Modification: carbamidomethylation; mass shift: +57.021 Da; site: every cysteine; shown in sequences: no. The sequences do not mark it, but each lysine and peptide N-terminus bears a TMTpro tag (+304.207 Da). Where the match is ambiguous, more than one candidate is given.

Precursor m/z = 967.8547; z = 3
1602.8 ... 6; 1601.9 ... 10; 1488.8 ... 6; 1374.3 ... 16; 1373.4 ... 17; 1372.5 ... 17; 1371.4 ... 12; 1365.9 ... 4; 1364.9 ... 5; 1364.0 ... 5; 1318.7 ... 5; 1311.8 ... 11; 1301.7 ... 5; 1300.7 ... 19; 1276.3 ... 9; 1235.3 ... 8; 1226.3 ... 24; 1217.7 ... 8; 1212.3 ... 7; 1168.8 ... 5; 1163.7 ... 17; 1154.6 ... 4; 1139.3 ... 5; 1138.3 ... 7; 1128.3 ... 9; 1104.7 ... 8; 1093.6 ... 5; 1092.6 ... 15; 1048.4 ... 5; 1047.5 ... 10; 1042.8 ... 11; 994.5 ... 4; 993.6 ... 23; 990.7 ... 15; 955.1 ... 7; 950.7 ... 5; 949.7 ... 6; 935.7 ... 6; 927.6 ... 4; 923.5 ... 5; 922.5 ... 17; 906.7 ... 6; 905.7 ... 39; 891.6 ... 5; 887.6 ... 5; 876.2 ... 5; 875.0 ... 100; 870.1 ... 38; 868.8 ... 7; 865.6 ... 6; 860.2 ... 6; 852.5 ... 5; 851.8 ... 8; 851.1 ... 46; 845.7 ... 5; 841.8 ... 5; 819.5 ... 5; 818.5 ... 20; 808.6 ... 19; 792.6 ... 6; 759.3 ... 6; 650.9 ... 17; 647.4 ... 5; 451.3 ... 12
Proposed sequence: QTIGNS[Dehydrated]CGTIGLIHAVANNQDK (confidence 0.85)
PTMs: dehydration on S6
Chemical formula: C111[13C]14H207N33[15N]4O39S
Bond coverage: 15 of 21
From protein: Ubiquitin carboxyl-terminal hydrolase isozyme L1 (UCHL1, P09936)
Precursor neutral mass: 2900.542 Da
Stretches of unproven order: T2-I3, G4-N5, C7-I10, G11-L12
Interpreted peaks:
| m/z | ion |
|---|---|
| 451.3 | y(1) |
| 808.6 | y(4) |
| 922.5 | y(5) |
| 993.6 | y(6) |
| 1092.6 | y(7) |
| 1163.7 | y(8) |
| 1300.7 | y(9) |
| 650.9 | y(9)(2+) |
| 1042.8 | y(17)(2+) |
| 1128.3 | y(19)(2+) |
| 1235.3 | y(21)(2+) |
| 647.4 | b(3) |
| 818.5 | b(5) |
| 887.6 | b(6) |
| 1318.7 | b(10) |
| 1488.8 | b(12) |
| 1601.9 | b(13) |
| 870.1 | b(14)(2+) |
| 905.7 | b(15)(2+) |
| 955.1 | b(16)(2+) |
| 990.7 | b(17)(2+) |
| 1104.7 | b(19)(2+) |
| 1168.8 | b(20)(2+) |
| 1047.5 | b(7) or b(18)(2+) |
| 1226.3 | b(21)(2+) or y(21)-H2O(2+) |
| 819.5 | b(5) M+1 |
| 923.5 | y(5) M+1 |
| 994.5 | y(6) M+1 |
| 1093.6 | y(7) M+1 |
| 1602.8 | b(13) M+1 |

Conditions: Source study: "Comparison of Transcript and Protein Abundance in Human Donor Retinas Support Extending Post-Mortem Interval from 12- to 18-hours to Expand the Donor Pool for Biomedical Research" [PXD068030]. The sample was obtained from Homo sapiens. Recorded for this sample: material: retina (macular punch inferior to fovea); mixed in multiplex: post-mortem interval 12 h and 18 h, 7 donors; fraction: high pH fraction 31% acetonitrile. The enzyme used for digestion was trypsin. Recorded with CID fragmentation (instrument: Orbitrap Eclipse). Fragments were measured at unit resolution, so match them within 0.5 m/z.